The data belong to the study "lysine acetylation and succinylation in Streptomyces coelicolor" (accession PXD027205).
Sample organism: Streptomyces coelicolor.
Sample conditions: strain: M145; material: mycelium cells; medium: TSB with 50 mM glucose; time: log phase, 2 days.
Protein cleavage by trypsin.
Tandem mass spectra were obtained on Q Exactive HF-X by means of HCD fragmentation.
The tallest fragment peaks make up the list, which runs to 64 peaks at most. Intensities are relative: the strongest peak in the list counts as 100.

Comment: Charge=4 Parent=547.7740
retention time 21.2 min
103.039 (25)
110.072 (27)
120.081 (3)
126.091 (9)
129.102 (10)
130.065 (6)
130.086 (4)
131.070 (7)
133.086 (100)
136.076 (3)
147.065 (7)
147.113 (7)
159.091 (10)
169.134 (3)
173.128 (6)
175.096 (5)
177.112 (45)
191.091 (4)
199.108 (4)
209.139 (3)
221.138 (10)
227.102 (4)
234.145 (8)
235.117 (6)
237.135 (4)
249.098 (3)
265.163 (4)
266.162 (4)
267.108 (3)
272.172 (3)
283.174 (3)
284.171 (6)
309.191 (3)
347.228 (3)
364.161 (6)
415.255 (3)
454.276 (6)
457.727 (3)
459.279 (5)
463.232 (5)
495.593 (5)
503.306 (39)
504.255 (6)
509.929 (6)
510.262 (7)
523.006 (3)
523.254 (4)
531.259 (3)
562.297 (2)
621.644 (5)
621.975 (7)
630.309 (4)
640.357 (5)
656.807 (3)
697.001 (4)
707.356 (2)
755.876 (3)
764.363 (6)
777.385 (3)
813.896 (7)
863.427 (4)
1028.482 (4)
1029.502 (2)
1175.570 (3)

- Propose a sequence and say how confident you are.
  1. VPEHVVSGAHFDSWWK(ac)HK, 99%

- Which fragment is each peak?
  [(147.113, "y1"), (284.171, "y2"), (454.276, "y3"), (640.357, "y4"), (1028.482, "y7"), (1175.570, "y8"), (656.807, "y9++"), (764.363, "y12++"), (813.896, "y13++"), (863.427, "y14++"), (621.644, "y15+++"), (697.001, "y17+++"), (523.006, "y17++++"), (463.232, "b4"), (562.297, "b5"), (129.102, "y1-H2O"), (130.086, "y1-NH3"), (266.162, "y2-H2O"), (169.134, "a2"), (364.161, "internal-PEH"), (110.072, "immonium H"), (120.081, "immonium F"), (126.091, "immonium K(ac)-NH3"), (159.091, "immonium W"), (523.254, "y17++++ isotope"), (621.975, "y15+++ isotope")]